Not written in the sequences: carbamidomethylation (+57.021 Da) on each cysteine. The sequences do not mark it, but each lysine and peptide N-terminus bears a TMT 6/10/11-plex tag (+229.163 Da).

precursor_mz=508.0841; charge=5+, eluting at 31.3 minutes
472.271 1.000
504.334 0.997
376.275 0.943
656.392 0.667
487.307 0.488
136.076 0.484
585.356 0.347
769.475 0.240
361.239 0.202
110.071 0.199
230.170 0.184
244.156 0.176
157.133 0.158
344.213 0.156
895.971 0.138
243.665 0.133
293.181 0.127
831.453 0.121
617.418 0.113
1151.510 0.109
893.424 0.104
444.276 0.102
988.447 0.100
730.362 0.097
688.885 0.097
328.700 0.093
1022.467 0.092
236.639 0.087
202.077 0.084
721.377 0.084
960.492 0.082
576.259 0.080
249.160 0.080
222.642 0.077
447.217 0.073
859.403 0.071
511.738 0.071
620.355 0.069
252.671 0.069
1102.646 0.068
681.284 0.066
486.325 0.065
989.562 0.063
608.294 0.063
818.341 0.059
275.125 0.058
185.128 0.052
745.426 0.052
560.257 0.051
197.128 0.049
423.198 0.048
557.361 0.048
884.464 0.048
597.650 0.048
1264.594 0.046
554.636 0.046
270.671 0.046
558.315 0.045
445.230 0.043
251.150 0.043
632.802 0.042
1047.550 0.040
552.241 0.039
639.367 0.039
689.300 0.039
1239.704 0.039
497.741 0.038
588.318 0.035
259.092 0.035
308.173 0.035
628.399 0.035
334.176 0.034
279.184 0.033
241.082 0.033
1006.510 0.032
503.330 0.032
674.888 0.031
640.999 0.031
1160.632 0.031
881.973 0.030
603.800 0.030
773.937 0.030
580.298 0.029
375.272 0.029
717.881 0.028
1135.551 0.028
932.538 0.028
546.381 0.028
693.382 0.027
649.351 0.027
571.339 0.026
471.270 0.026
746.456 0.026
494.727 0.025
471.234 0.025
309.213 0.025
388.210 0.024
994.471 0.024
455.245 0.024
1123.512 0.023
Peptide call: NQLAIYGIHHLGDEEIQK
Confidence: near certain
Not ruled out: -
Modified residues: only the fixed ones | Theoretical neutral mass: 2535.3851 Da | Mass error: -0.4 ppm | Explained intensity: 74% | Measured neutral mass: 2535.384 Da
Assigned peaks: 110.071 (H immonium), 136.076 (Y immonium), 157.133 (int LA-CO), 185.128 (int LA), 230.170 (whole tag), 241.082 (int EE-H2O), 244.156 (y2-NH3²⁺), 251.150 (int IH), 252.671 (y2²⁺), 259.092 (int EE), 275.125 (int HH), 308.173 (int GIH), 309.213 (y3²⁺), 334.176 (int IYG), 344.213 (b1), 376.275 (y1), 388.210 (int IHH), 423.198 (int HLGD), 444.276 (a2), 445.230 (int GIHH), 455.245 (b2-NH3), 471.234 (int YGIH), 472.271 (b2), 486.325 (y2-H2O), 487.307 (y2-NH3), 504.334 (y2), 554.636 (b13³⁺), 557.361 (a3), 585.356 (b3), 597.650 (b14³⁺), 617.418 (y3), 620.355 (b9²⁺), 628.399 (a4), 639.367 (b4-NH3), 649.351 (y9²⁺), 656.392 (b4), 688.885 (b10²⁺), 717.881 (y10²⁺), 745.426 (b11²⁺), 746.456 (y4), 769.475 (b5), 773.937 (b12²⁺), 831.453 (b13²⁺), 884.464 (y13²⁺), 895.971 (b14²⁺), 932.538 (b6), 960.492 (b15²⁺), 989.562 (b7), 1047.550 (y7), 1102.646 (b8), 1160.632 (y8), 1239.704 (b9)

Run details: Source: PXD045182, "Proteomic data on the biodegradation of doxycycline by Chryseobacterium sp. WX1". Sample species: Chryseobacterium sp. P567. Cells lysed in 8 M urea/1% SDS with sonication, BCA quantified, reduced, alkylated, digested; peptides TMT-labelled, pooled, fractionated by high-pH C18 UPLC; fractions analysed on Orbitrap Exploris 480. Sample details: strain: WX1; material: cells; time: 24 h; medium: doxycycline degradation medium. Digestion protease: trypsin. Instrument and fragmentation method: Orbitrap Exploris 480, HCD.